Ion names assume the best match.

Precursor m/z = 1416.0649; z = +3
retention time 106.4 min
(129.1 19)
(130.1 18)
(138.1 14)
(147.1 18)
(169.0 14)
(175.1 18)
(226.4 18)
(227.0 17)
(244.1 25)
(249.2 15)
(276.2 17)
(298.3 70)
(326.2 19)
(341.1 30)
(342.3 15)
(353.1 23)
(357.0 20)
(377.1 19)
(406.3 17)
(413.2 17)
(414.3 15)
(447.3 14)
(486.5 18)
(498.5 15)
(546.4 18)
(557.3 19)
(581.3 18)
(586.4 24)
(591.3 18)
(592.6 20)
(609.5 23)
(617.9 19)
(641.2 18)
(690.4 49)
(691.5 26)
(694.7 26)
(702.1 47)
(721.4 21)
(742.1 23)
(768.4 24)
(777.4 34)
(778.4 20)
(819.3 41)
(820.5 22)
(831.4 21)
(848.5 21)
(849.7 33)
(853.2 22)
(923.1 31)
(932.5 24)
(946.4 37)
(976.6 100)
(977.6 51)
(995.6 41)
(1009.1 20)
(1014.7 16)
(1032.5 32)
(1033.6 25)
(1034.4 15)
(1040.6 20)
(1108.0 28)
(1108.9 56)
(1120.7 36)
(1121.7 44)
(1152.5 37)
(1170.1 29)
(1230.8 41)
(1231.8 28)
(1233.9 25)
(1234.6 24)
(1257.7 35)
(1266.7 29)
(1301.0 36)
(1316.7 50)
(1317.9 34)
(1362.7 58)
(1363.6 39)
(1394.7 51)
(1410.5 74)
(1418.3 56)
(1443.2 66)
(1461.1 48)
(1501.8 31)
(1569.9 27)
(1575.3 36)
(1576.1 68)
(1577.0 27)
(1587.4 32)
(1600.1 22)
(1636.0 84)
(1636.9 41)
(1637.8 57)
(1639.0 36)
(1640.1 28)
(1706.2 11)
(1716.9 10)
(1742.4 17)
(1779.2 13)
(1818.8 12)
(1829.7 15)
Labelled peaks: 175.1 = y1 +R, 276.2 = y2 +T, 377.1 = y3 +T, 690.4 = y6 +LSI, 819.3 = y7 +E, 932.5 = y8 +I, 1120.7 = y10 +ST, 1233.9 = y11 +L, 1362.7 = y12 +Q(+0.98), 853.2 = y15++ +KDV, 995.6 = y17++ +VW, 1108.9 = y19++ +PE, 1152.5 = y20++ +S, 1266.7 = y22++ +EV, 1587.4 = y28++, 1636.0 = y29++ +P, 341.1 = b3 +RLA, 591.3 = b5 +SY, 777.4 = b6 +W, 848.5 = b7 +A, 976.6 = b8 +Q, 1316.7 = b11 +PQD, 694.7 = b12++ +A, 923.1 = b16++, 1443.2 = b25++, 1779.2 = b31++, 831.4 = b7-NH3, 1569.9 = b14-H2O, 129.1 = a1, 691.5 = y6 isotope, 778.4 = b6 isotope, 820.5 = y7 isotope, 977.6 = b8 isotope, 1363.6 = y12 isotope
Matches: {"RLASYWAQPQDALSQEVSPEVWKDVQ(+0.98)LSTIELSITTR": 0.25, "RLASYWAQPQDALSQ(+0.98)EVSPEVWKDVQLSTIELSITTR": 0.20, "RLASYWAQPQDALSQEVSPEVWKDVQLSTIELSITTR via the M+1 peak": 0.20, "RLASYWAQPQ(+0.98)DALSQEVSPEVWKDVQLSTIELSITTR": 0.20}
Precursor neutral mass: 4245.173 Da

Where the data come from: Sample from Homo sapiens. Recorded for this sample: strain: HEK; material: cell lysate; extract: GFP-Trap immunoprecipitation, on-bead trypsin/LysC digest; time: 2 days after transfection. Digestion: trypsin. Acquired on Orbitrap Fusion with HCD. Fragment tolerance: 0.5 m/z.